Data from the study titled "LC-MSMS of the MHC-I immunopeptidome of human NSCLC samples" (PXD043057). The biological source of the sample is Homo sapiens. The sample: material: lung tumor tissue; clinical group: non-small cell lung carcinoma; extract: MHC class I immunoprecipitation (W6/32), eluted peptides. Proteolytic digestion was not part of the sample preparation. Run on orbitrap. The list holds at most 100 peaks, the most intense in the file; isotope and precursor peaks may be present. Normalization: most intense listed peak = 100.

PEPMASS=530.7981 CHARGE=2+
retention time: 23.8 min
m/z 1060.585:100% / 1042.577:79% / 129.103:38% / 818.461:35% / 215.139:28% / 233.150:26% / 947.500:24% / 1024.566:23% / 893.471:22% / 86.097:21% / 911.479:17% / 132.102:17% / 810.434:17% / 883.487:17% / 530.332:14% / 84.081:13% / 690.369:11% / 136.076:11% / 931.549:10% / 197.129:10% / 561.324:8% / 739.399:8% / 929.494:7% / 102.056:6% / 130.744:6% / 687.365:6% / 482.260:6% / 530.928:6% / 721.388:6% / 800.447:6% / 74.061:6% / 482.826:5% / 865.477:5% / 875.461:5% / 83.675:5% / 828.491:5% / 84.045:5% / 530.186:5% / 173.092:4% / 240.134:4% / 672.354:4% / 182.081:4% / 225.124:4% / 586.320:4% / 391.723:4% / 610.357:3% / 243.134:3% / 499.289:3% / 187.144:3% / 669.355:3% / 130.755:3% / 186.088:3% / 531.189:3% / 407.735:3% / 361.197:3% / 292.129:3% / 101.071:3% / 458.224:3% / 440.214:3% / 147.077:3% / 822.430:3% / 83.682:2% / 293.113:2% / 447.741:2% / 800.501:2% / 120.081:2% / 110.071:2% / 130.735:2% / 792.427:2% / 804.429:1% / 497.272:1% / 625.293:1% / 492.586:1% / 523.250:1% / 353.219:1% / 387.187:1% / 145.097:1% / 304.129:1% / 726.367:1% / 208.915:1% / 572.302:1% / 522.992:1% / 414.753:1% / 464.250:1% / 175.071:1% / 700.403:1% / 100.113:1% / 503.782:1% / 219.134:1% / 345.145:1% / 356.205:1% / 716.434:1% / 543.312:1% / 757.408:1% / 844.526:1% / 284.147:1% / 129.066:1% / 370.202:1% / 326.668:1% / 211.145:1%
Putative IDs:
1) ELKEKEATL: near certain, 99%
Molecular formula: C46H81N11O17
Calculated monoisotopic mass: 1059.5812 Da
Precursor mass error: +0.4 ppm
Protein: Serine/threonine-protein phosphatase 6 regulatory ankyrin repeat subunit B (ANKRD44, Q8N8A2)
Location: 505-513
Neutral mass: 1059.582 Da
Order taken from the database: K5-E6
Assignments: imm T 74.061, imm E-H2O 84.045, imm K-NH3 84.081, imm L/I 86.097, a1+ 102.056, y1+ 132.102, a2+ 215.139, b2-H2O+ 225.124, y2+ 233.150, b2+ 243.134, b3-H2O+ 353.219, b6-H2O++ 370.202, EKE internal 387.187, EKEA internal 458.224, b4-H2O+ 482.260, y5-H2O+ 543.312, y5+ 561.324, b5-H2O+ 610.357, y6-H2O+ 672.354, y6+ 690.369, b6-H2O+ 739.399, b6+ 757.408, y7-H2O+ 800.447, b7-H2O+ 810.434, y7+ 818.461, b8-H2O+ 911.479, b8+ 929.494, y8+ 931.549, precursor+ 1060.585